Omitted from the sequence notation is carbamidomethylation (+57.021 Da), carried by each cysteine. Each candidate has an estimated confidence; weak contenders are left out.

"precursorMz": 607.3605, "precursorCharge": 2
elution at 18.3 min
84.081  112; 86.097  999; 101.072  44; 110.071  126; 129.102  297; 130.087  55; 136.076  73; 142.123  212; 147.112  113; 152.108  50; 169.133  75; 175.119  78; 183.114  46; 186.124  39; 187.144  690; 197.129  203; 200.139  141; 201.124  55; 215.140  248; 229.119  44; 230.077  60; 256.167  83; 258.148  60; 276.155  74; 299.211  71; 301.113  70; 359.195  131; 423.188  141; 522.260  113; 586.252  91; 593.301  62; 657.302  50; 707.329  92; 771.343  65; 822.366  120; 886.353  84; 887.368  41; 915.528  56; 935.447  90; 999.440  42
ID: unknown
Observed mass: 1212.706 Da

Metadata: The analysed material came from Mus musculus. Conditions of this sample: strain: C57BL/6J; material: retina; extract: global proteome (no glycan enrichment). Enzyme used for proteolysis: trypsin. MS/MS on LTQ Orbitrap Velos, fragmentation by HCD.